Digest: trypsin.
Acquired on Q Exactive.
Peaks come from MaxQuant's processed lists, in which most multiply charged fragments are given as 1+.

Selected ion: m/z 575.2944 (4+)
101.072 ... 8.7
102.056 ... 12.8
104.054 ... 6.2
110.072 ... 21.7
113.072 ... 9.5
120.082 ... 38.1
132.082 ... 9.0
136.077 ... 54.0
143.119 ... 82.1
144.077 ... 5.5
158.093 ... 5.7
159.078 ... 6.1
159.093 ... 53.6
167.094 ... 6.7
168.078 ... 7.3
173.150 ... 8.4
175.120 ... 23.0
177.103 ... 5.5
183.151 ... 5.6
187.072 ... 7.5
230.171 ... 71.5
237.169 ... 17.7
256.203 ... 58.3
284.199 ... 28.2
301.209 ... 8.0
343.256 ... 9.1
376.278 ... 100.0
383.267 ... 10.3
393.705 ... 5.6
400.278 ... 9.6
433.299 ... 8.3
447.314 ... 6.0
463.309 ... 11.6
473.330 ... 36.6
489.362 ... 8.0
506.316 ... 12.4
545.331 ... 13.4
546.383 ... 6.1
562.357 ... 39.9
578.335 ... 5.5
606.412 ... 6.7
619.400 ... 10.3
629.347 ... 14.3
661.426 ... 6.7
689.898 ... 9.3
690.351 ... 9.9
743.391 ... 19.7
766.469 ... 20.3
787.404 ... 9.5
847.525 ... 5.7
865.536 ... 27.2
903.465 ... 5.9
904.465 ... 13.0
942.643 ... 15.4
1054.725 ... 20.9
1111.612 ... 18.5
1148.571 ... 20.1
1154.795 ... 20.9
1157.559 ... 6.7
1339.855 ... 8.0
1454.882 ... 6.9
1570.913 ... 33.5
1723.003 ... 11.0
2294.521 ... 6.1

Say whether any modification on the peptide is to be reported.
Yes. To be listed: a TMT 6/10/11-plex tag on the N-terminus and a TMT 6/10/11-plex tag on K16.

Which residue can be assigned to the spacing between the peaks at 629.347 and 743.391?
Subtraction gives 114.044, which matches the residue mass of asparagine (N) (114.043).

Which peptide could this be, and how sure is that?
[TMT6plex]-AVNDNWGNGTSEYVWK[TMT6plex]
P(correct): 99%

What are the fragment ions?
376.278 y1, 562.357 y2, 661.426 y3, 301.209 b1, 400.278 b2, 629.347 b4, 743.391 b5, 1157.559 b9, 545.331 y2-NH3, 102.056 imm E, 136.077 imm Y, 159.093 imm W, 230.171 tag ion

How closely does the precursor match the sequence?
The theoretical m/z is 575.2943, which gives an error of +0.1 ppm.